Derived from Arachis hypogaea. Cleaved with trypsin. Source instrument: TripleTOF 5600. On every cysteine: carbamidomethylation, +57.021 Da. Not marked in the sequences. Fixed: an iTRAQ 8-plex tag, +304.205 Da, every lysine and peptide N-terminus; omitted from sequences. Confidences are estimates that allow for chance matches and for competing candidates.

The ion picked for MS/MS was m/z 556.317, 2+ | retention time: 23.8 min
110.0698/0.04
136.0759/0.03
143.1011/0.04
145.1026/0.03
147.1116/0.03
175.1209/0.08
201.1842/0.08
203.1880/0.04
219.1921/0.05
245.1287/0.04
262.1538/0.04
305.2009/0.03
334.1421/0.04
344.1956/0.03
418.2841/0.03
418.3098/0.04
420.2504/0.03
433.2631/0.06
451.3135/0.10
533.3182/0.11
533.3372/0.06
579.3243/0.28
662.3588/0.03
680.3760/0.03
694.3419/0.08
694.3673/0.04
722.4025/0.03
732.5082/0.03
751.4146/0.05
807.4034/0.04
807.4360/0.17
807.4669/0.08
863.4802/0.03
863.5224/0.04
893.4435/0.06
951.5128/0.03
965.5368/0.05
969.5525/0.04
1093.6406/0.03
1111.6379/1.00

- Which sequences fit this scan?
  LDFAVSR
Match confidence: strong

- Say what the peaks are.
  175.1209  y1
245.1287  y2-NH3
262.1538  y2
344.1956  y3-NH3
533.3182  b2
579.3243  y5
680.3760  b3
694.3419  y6
751.4146  b4
1111.6379  precursor

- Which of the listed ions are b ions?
  b2, b3 and b4.

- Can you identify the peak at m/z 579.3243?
  m/z 579.3243 represents y5, namely the last 5 residues (FAVSR), charge 1+.

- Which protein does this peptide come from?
  Ferredoxin--NADP reductase, chloroplastic (Ahy_A01g003976, A0A445EUV7), residues 278 to 284; it is shared, with other genes numbering 1.